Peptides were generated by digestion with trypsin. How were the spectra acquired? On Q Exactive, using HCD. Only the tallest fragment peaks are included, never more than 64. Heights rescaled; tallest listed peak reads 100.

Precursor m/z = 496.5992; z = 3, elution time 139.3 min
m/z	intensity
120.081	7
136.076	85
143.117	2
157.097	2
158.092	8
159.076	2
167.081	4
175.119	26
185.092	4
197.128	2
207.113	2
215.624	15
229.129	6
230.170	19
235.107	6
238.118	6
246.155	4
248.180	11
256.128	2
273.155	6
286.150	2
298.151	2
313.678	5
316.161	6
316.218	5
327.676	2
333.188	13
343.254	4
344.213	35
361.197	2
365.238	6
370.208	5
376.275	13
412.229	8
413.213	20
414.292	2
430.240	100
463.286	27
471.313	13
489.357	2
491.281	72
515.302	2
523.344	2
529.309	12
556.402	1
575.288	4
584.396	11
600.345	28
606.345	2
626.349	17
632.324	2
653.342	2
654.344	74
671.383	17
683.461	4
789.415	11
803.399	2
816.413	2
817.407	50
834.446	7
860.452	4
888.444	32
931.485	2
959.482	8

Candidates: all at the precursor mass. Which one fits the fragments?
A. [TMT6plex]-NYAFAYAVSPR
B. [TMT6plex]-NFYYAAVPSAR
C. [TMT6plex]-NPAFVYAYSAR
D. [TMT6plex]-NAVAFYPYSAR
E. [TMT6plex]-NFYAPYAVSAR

Final answer: B, [TMT6plex]-NFYYAAVPSAR.

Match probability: 99%
Assignments: 430.240 y4 | 136.076 imm(Y) | 654.344 b3 | 491.281 b2 | 817.407 b4 | 344.213 b1 | 888.444 b5 | 600.345 y6 | 463.286 a2 | 175.119 y1 | 413.213 y4-NH3 | 230.170 intact tag | 626.349 a3 | 671.383 y7 | 215.624 y4^2+ | 333.188 y3 | 529.309 y5 | 789.415 a4 | 158.092 y1-NH3 | 412.229 y4-H2O | 959.482 b6 | 834.446 y8 | 120.081 imm(F) | 229.129 y2-NH3 | 316.161 y3-NH3 | 238.118 PSA-H2O internal | 235.107 YA internal | 316.218 a1 | 167.081 PS-H2O internal | 246.155 y2 | 185.092 PS internal | 860.452 a5 | 256.128 PSA internal | 157.097 PS-CO internal | 159.076 SA internal | 207.113 y4-NH3^2+ | 197.128 VP internal | 931.485 a6
Looks chimeric with: [TMT6plex]-LQLVVENSAQR/3 at m/z 495.96, with 471.313 b2 | 575.288 y5 | 584.396 b3 | 683.461 b4 | 803.399 y7